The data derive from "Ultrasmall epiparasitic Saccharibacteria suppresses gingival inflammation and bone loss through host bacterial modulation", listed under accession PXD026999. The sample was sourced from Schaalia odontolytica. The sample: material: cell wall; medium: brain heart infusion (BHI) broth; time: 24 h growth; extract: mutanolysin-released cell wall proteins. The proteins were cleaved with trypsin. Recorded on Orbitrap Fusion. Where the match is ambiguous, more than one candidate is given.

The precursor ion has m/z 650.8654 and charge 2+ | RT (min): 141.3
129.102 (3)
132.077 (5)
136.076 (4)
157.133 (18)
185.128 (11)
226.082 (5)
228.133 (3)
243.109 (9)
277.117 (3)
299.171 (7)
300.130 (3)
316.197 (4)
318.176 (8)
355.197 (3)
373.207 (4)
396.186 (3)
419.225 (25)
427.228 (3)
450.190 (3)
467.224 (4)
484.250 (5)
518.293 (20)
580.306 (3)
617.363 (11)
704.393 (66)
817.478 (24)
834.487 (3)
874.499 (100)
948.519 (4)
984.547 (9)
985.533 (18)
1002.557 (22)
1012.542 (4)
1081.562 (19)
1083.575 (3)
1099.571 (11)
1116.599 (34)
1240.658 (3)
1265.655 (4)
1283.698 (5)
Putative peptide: ALNQGISVVTGNK [99%]
Mods: none | Elemental formula: C55H97N17O19 | Calculated monoisotopic mass: 1299.7147 Da | Matched intensity: 84% | Cleavages seen: 9 of 12 | Measured neutral mass: 1299.716 Da | Order taken from the database: A1-L2, G11-K13
Annotation: y3 318.176, y4 419.225, y5 518.293, y6 617.363, y7 704.393, y8 817.478, y9 874.499, y10 1002.557, y11 1116.599, b2 185.128, b3 299.171, b4 427.228, b5 484.250, y1-H2O 129.102, y10-H2O 984.547, y10-NH3 985.533, y11-NH3 1099.571, b5-NH3 467.224, b6-NH3 580.306, a2 157.133, int LN 228.133, int NQ 243.109, int NQG 300.130